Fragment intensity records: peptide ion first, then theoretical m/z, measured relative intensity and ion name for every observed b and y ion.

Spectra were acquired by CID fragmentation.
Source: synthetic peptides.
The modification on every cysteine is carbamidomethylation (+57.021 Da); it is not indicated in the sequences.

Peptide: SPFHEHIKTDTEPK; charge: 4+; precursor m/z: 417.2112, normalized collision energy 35
mz=147.113 int=2 "y1"
mz=185.092 int=6 "b2"
mz=187.108 int=1 "y3^2"
mz=235.113 int=1 "b4^2"
mz=237.632 int=1 "y4^2"
mz=244.166 int=43 "y2"
mz=295.145 int=1 "y5^2"
mz=299.635 int=1 "b5^2"
mz=311.175 int=1 "y8^3"
mz=326.171 int=1 "b8^3"
mz=332.160 int=1 "b3"
mz=345.669 int=1 "y6^2"
mz=356.861 int=4 "y9^3"
mz=359.854 int=1 "b9^3"
mz=368.164 int=4 "b6^2"
mz=373.208 int=1 "y3"
mz=398.196 int=12 "b10^3"
mz=399.875 int=4 "y10^3"
mz=409.716 int=3 "y7^2"
mz=424.706 int=1 "b7^2"
mz=431.879 int=3 "b11^3"
mz=469.219 int=37 "b4"
mz=474.256 int=8 "y4"
mz=474.893 int=51 "b12^3"
mz=488.754 int=11 "b8^2"
mz=494.584 int=100 "y12^3"
mz=507.244 int=4 "b13^3"
mz=526.935 int=56 "y13^3"
mz=534.788 int=5 "y9^2"
mz=539.277 int=1 "b9^2"
mz=589.283 int=1 "y5"
mz=596.791 int=4 "b10^2"
mz=598.262 int=1 "b5"
mz=599.309 int=4 "y10^2"
mz=647.315 int=2 "b11^2"
mz=690.330 int=2 "y6"
mz=711.836 int=5 "b12^2"
mz=735.321 int=1 "b6"
mz=741.373 int=1 "y12^2"
mz=818.425 int=1 "y7"
mz=848.405 int=1 "b7"
mz=931.509 int=1 "y8"
mz=976.500 int=1 "b8"
mz=1068.568 int=1 "y9"

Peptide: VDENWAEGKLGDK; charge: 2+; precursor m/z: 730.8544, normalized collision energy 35
mz=215.103 int=2 "b2"
mz=262.140 int=3 "y2"
mz=309.184 int=1 "y6^2"
mz=319.161 int=10 "y3"
mz=344.145 int=4 "b3"
mz=409.224 int=1 "y8^2"
mz=432.245 int=20 "y4"
mz=458.188 int=6 "b4"
mz=502.264 int=3 "y9^2"
mz=515.235 int=2 "b9^2"
mz=559.285 int=23 "y10^2"
mz=560.340 int=5 "y5"
mz=600.288 int=7 "b11^2"
mz=617.362 int=41 "y6"
mz=623.807 int=100 "y11^2"
mz=644.267 int=11 "b5"
mz=657.802 int=2 "b12^2"
mz=681.320 int=26 "y12^2"
mz=715.305 int=5 "b6"
mz=746.404 int=27 "y7"
mz=817.441 int=75 "y8"
mz=844.347 int=6 "b7"
mz=901.369 int=1 "b8"
mz=1003.521 int=32 "y9"
mz=1029.464 int=5 "b9"
mz=1117.564 int=11 "y10"
mz=1142.548 int=11 "b10"
mz=1199.569 int=4 "b11"
mz=1246.606 int=4 "y11"
mz=1314.596 int=15 "b12"
mz=1361.633 int=1 "y12"

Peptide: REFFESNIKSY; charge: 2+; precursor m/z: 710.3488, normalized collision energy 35
mz=269.113 int=9 "y2"
mz=286.151 int=2 "b2"
mz=355.169 int=1 "b5^2"
mz=356.187 int=1 "y6^2"
mz=397.208 int=15 "y3"
mz=433.219 int=3 "b3"
mz=455.706 int=1 "b7^2"
mz=494.243 int=1 "y8^2"
mz=510.292 int=3 "y4"
mz=512.248 int=4 "b8^2"
mz=567.777 int=6 "y9^2"
mz=576.296 int=5 "b9^2"
mz=580.288 int=12 "b4"
mz=619.812 int=77 "b10^2"
mz=624.335 int=1 "y5"
mz=632.298 int=1 "y10^2"
mz=796.362 int=6 "b6"
mz=840.410 int=1 "y7"
mz=910.405 int=31 "b7"
mz=987.478 int=1 "y8"
mz=1023.489 int=100 "b8"
mz=1134.547 int=2 "y9"
mz=1151.584 int=22 "b9"
mz=1238.616 int=1 "b10"
mz=1263.589 int=1 "y10"

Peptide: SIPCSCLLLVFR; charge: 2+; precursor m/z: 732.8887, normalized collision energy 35
mz=298.176 int=1 "b3"
mz=322.187 int=1 "y2"
mz=380.758 int=1 "y6^2"
mz=421.256 int=1 "y3"
mz=458.207 int=1 "b4"
mz=504.289 int=1 "y8^2"
mz=534.340 int=1 "y4"
mz=545.239 int=1 "b5"
mz=584.304 int=1 "y9^2"
mz=632.831 int=100 "y10^2"
mz=647.424 int=1 "y5"
mz=689.373 int=3 "y11^2"
mz=705.269 int=9 "b6"
mz=760.508 int=1 "y6"
mz=818.354 int=2 "b7"
mz=920.539 int=1 "y7"
mz=931.438 int=1 "b8"
mz=1007.571 int=1 "y8"
mz=1044.522 int=1 "b9"
mz=1143.590 int=1 "b10"
mz=1167.601 int=1 "y9"
mz=1264.654 int=3 "y10"
mz=1290.658 int=1 "b11"
mz=1377.738 int=1 "y11"

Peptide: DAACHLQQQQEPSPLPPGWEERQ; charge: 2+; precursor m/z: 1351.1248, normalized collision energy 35
mz=418.139 int=1 "b4"
mz=432.220 int=3 "y3"
mz=555.198 int=4 "b5"
mz=561.263 int=2 "y4"
mz=648.323 int=1 "y11^2"
mz=655.283 int=1 "b11^2"
mz=668.282 int=10 "b6"
mz=747.326 int=2 "b13^2"
mz=747.342 int=2 "y5"
mz=761.370 int=1 "y13^2"
mz=796.341 int=9 "b7"
mz=804.363 int=11 "y6"
mz=825.400 int=1 "y14^2"
mz=852.394 int=5 "b15^2"
mz=889.429 int=1 "y15^2"
mz=901.416 int=10 "y7"
mz=924.399 int=9 "b8"
mz=949.447 int=1 "b17^2"
mz=953.458 int=1 "y16^2"
mz=998.469 int=100 "y8"
mz=1017.487 int=1 "y17^2"
mz=1052.458 int=10 "b9"
mz=1070.997 int=1 "b19^2"
mz=1074.029 int=1 "y18^2"
mz=1111.553 int=2 "y9"
mz=1135.518 int=1 "b20^2"
mz=1180.516 int=12 "b10"
mz=1200.040 int=1 "b21^2"
mz=1208.606 int=13 "y10"
mz=1222.574 int=1 "y20^2"
mz=1278.090 int=2 "b22^2"
mz=1293.611 int=32 "y22^2"
mz=1295.638 int=5 "y11"
mz=1309.559 int=34 "b11"

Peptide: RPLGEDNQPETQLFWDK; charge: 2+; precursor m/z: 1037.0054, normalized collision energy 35
mz=367.245 int=3 "b3"
mz=424.267 int=2 "b4"
mz=448.219 int=37 "y3"
mz=455.723 int=1 "b8^2"
mz=504.249 int=1 "b9^2"
mz=553.309 int=12 "b5"
mz=568.770 int=2 "b10^2"
mz=582.290 int=1 "y9^2"
mz=595.287 int=45 "y4"
mz=619.294 int=5 "b11^2"
mz=646.320 int=1 "y10^2"
mz=668.336 int=91 "b6"
mz=683.323 int=17 "b12^2"
mz=703.341 int=1 "y11^2"
mz=708.372 int=28 "y5"
mz=739.865 int=33 "b13^2"
mz=782.379 int=17 "b7"
mz=813.400 int=39 "b14^2"
mz=825.376 int=1 "y13^2"
mz=836.430 int=13 "y6"
mz=853.886 int=1 "y14^2"
mz=906.439 int=32 "b15^2"
mz=910.429 int=100 "y15^2"
mz=910.438 int=100 "b8"
mz=937.478 int=38 "y7"
mz=958.955 int=7 "y16^2"
mz=963.953 int=57 "b16^2"
mz=1007.490 int=24 "b9"
mz=1066.520 int=3 "y8"
mz=1136.533 int=46 "b10"
mz=1163.573 int=66 "y9"
mz=1237.581 int=19 "b11"
mz=1291.632 int=5 "y10"
mz=1365.639 int=39 "b12"
mz=1405.675 int=76 "y11"
mz=1478.723 int=62 "b13"
mz=1520.702 int=12 "y12"
mz=1625.792 int=71 "b14"
mz=1649.744 int=1 "y13"
mz=1706.766 int=19 "y14"
mz=1811.871 int=16 "b15"
mz=1819.850 int=43 "y15"
mz=1916.902 int=5 "y16"
mz=1926.898 int=13 "b16"